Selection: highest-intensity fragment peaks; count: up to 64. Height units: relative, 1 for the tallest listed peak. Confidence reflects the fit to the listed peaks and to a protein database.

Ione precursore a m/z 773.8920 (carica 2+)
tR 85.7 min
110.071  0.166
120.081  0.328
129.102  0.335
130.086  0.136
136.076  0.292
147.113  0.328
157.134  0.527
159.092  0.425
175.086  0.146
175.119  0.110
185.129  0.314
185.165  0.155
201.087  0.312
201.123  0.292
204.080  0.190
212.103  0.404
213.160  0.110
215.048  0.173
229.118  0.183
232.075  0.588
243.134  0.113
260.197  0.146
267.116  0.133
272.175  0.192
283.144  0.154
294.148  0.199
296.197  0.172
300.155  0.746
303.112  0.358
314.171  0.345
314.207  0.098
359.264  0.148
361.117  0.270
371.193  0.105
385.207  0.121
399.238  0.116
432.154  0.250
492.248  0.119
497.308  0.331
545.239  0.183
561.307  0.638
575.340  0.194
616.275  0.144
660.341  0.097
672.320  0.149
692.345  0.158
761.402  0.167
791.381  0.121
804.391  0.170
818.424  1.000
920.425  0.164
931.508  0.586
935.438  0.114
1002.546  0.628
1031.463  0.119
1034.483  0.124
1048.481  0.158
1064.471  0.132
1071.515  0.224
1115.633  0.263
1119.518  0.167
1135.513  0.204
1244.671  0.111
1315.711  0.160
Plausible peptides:
#1 AC[Carbamidomethyl]AELALGADSEVLK 99%
Elemental formula: C65H111N17O24S | Calculated mass: 1545.7709 Da | Error: -0.9 ppm | Share of listed intensity explained: 42% | Backbone bonds with an ion: 11 of 14 | Protein: Aspartate aminotransferase (LOC127351628, A0A8C4EX40)
Labelled peaks:
| m/z | ion |
|---|---|
| 818.424 | y8 |
| 1002.546 | y10 |
| 232.075 | b2 |
| 931.508 | y9 |
| 303.112 | b3 |
| 314.171 | AEL internal |
| 129.102 | y1-H2O |
| 147.113 | y1 |
| 361.117 | C[Carbamidomethyl]AE internal |
| 1115.633 | y11 |
| 432.154 | b4 |
| 575.340 | y5 |
| 204.080 | a2 |
| 545.239 | b5 |
| 761.402 | y7 |
| 1315.711 | y13 |
| 359.264 | y3 |
| 260.197 | y2 |
| 616.275 | b6 |
| 130.086 | y1-NH3 |
| 385.207 | AELA internal |
| 1244.671 | y12 |

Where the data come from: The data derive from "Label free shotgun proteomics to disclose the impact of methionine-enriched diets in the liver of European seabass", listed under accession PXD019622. The sample originates from Dicentrarchus labrax. Experimental condition: material: liver; time: 85 days of feeding. Protease for the digest: trypsin. Recorded on Q Exactive.